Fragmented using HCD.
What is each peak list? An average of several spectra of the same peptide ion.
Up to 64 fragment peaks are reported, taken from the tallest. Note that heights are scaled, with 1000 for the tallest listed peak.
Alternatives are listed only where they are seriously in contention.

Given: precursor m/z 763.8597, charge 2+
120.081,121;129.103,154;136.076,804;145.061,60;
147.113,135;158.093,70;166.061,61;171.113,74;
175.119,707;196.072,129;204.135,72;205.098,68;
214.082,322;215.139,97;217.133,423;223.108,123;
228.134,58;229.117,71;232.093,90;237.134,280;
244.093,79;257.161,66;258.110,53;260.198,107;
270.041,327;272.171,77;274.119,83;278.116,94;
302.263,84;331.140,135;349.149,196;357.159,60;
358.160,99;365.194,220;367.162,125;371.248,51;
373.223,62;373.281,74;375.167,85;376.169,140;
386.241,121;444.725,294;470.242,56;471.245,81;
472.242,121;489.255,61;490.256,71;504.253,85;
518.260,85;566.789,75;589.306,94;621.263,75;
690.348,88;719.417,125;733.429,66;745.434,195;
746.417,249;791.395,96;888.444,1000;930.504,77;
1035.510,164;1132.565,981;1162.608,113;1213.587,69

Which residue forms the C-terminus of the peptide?
R = arginine.

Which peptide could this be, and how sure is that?
  GSSYPFPTTSETPR [99%]

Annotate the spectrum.
y(1)+ = 175.119, y(2)+ = 272.171, y(3)+ = 373.223, y(6)+ = 690.348, y(7)+ = 791.395, y(8)+ = 888.444, y(8)++ = 444.725, y(9)+ = 1035.510, y(9)++ = 518.260, y(10)+ = 1132.565, y(10)++ = 566.789, b(2)+ = 145.061, b(3)+ = 232.093, y(1)-NH3+ = 158.093, b(3)-H2O+ = 214.082, b(6)-H2O+ = 621.263, imm. F = 120.081, imm. Y = 136.076

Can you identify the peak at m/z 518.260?
The peak at m/z 518.260 comes from y(9)++, that is, the last 9 residues (FPTTSETPR), charge 2+.

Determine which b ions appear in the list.
b2 and b3.